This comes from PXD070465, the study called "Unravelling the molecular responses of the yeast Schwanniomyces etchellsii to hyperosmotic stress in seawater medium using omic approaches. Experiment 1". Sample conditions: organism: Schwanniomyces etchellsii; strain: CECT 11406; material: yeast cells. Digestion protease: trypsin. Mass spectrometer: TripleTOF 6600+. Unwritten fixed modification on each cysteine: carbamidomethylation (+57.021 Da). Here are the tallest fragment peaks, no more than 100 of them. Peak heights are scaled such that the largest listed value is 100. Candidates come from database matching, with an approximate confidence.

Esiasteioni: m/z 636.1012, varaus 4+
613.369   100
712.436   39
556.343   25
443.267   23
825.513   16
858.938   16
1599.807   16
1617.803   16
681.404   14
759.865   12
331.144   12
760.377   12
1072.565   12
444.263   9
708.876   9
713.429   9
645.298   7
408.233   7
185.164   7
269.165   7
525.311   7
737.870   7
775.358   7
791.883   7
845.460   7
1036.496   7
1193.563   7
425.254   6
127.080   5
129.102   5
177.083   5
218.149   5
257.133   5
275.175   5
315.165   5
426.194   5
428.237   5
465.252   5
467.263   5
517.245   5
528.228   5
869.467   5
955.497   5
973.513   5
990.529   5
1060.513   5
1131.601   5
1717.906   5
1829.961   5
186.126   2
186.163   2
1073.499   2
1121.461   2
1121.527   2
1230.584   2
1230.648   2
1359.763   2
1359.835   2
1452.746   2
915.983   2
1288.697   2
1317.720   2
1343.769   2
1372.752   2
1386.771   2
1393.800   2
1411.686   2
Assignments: y2 (218.149) | y3 (275.175) | y5 (443.267) | y6 (556.343) | y7 (613.369) | y8 (712.436) | y9 (825.513) | b3 (331.144) | b6 (645.298) | b9 (1036.496) | b14²⁺ (759.865) | b15 (1617.803) | b16²⁺ (858.938) | b17 (1829.961) | y1-H2O (129.102) | b5-H2O (528.228) | b15-H2O (1599.807) | int QSV (315.165)
Candidate sequences:
* AMQQSVEYVRPAGTVVLVGLPAGAK (near certain)
Modifications: none
Elemental formula: C113H189N31O33S
Calculated mass: 2540.3785 Da
Share of listed intensity explained: 57%
Backbone bonds with an ion: 12 of 24
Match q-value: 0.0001
Observed mass: 2540.376 Da
Residues the ladder does not order: A1-Q3, Q4-V6, E7-V9, R10-T14, P21-A22, A24-K25